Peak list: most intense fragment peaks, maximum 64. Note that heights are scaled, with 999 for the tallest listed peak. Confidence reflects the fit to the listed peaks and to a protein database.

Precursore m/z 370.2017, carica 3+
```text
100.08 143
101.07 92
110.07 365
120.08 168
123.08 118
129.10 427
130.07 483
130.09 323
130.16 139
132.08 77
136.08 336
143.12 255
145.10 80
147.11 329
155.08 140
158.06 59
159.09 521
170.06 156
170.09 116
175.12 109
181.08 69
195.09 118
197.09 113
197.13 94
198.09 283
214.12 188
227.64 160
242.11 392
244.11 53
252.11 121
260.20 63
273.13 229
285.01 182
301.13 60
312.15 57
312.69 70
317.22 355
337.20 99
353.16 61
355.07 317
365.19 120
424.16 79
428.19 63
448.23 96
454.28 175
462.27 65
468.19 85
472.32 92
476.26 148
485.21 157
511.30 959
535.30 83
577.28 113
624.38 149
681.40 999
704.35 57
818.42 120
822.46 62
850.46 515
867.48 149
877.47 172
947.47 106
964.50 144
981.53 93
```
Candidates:
1) [Delta:H(2)C(2)]-TNWGIGHGLK 85%
PTMs: an acetaldehyde adduct on the N-terminus
Theoretical neutral mass: 1107.5825 Da
Precursor mass error: +0.7 ppm
Intensity explained: 61%
Bond coverage: 9 of 9
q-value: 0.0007
Protein: Photosystem I P700 chlorophyll a apoprotein A1 (psaA, Q3C1H8)
Position in protein: 311-320
Precursor neutral mass: 1107.583 Da
Order taken from the database: none
Annotation: y(7) (681.40), y(5) (511.30), imm W (159.09), y(8)-NH3 (850.46), y(1)-H2O (129.10), b(2) (242.11), imm H (110.07), y(3) (317.22), y(1) (147.11), y(1)-NH3 (130.09), int. NW-CO (273.13), a(2) (214.12), y(4) (454.28), y(4)²⁺ (227.64), b(4) (485.21), y(6) (624.38), y(8) (867.48), y(9)-NH3 (964.50), a(1) (100.08), int. GHG (252.11), int. GIGH (365.19), int. GH (195.09), y(9) (981.53), b(4)-NH3 (468.19), y(6)²⁺ (312.69), y(2) (260.20), b(3) (428.19), int. NW (301.13), int. WG (244.11)

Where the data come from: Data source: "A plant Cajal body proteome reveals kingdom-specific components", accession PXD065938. The sample material stems from Nicotiana benthamiana. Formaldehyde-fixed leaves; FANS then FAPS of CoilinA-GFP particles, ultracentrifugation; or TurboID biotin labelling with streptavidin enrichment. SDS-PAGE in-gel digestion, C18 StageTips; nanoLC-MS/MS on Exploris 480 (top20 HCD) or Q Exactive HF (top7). Sample conditions: material: leaf nuclear fractions and isolated Cajal bodies; extract: fluorescence-activated sorted nuclei and particles, crosslink reversed; method: label-free, Orbitrap Exploris 480, top20 HCD; pooled peak list. Digestion protease: trypsin. Fragments with a clear isotope pattern were recalculated as singly charged ions.